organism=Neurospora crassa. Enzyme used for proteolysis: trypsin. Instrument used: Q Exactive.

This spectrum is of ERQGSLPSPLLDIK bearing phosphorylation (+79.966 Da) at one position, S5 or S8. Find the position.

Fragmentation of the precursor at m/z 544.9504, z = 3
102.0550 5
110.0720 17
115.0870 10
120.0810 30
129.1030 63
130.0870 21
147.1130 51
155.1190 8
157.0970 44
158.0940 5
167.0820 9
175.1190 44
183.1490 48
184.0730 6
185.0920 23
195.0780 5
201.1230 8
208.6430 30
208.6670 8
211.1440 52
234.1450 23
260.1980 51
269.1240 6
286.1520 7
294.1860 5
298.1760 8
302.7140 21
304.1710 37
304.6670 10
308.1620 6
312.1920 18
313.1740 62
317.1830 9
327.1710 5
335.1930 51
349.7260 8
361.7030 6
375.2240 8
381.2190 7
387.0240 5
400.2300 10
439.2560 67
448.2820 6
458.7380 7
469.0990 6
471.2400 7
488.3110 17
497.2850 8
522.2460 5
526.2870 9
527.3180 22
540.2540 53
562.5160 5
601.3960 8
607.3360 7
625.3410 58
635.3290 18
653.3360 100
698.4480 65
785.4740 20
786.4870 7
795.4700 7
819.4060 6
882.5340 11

It is S5, and not S8, that fits y7 at 785.4740 and y8 at 882.5340. The modified residue is S5: ERQGS[Phospho]LPSPLLDIK.

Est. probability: 0.98
Peak identities: a1 102.0550; y1-H2O 129.1030; y1-NH3 130.0870; y1 147.1130; y2 260.1980; b2-NH3 269.1240; b2 286.1520; internal-LPS 298.1760; b6-H3PO4 2+ 327.1710; y6 2+ 349.7260; y3 375.2240; internal-PLLD 439.2560; b4 471.2400; y4 488.3110; b5-H3PO4 540.2540; y5 601.3960; b6-H3PO4 653.3360; y6 698.4480; y7 785.4740; y8 882.5340